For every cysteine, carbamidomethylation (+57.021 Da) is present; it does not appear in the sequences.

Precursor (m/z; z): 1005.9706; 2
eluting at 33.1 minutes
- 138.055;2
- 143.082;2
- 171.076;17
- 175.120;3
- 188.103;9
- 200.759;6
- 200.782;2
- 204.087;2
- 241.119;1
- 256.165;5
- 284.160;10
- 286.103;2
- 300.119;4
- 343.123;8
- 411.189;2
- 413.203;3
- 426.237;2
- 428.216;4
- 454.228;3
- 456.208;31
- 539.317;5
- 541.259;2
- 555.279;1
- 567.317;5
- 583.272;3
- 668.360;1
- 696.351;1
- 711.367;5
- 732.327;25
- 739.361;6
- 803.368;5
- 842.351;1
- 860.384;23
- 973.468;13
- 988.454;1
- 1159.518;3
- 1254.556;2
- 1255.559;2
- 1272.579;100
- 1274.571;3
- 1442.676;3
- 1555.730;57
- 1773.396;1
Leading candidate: GDP(ox)GLP(ox)GLP(ox)GEIGAP(ox)GNSGER 0.70
Matched peaks: 1272.579 (y13), 1555.730 (y16), 456.208 (b5), 732.327 (y7), 860.384 (y9), 171.076 (internal P(ox)G), 973.468 (y10), 284.160 (internal P(ox)GL), 343.123 (b4), 739.361 (b8), 711.367 (a8), 803.368 (y8), 300.119 (internal P(ox)GE), 428.216 (a5), 1442.676 (y15), 413.203 (internal LP(ox)GE), 454.228 (internal P(ox)GLP(ox)G), 583.272 (internal P(ox)GLP(ox)GE), 175.120 (y1), 286.103 (b3), 1255.559 (y13-NH3), 541.259 (internal P(ox)GEIGA), 143.082 (internal P(ox)G-CO)

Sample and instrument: The analysed material came from Apis mellifera. The digestion used trypsin. Measured on Q Exactive.